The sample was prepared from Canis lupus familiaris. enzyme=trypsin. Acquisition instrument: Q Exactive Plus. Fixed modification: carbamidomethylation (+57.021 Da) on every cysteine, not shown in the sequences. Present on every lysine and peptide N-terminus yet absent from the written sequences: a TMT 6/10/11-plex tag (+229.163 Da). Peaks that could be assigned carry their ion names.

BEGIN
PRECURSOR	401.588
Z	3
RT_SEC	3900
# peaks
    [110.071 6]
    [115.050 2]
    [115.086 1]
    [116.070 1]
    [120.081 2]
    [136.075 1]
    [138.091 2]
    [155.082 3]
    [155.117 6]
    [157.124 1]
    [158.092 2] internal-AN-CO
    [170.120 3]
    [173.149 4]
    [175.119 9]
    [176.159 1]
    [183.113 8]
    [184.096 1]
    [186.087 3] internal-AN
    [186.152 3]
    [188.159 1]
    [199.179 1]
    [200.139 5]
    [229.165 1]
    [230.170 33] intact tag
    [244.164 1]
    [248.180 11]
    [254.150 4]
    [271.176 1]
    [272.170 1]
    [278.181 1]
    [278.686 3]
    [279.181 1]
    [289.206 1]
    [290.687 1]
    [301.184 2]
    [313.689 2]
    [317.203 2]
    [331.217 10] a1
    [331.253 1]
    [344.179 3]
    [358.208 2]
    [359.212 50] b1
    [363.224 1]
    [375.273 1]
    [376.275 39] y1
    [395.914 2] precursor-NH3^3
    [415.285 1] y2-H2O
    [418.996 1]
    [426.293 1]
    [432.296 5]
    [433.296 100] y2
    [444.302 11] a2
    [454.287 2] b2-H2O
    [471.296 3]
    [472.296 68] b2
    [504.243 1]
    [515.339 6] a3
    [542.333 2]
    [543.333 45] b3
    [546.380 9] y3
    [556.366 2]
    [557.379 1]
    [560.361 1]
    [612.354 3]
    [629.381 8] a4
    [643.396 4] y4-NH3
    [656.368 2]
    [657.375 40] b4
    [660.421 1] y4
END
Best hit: ELANLGK
P(correct): 0.99
PTMs: only the fixed ones; Formula: C48[13C]8H97N11[15N]2O15; Monoisotopic mass: 1201.7436 Da; Share of listed intensity explained: 77%; Cleavages seen: 6 of 6; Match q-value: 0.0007; Observed mass: 1201.742 Da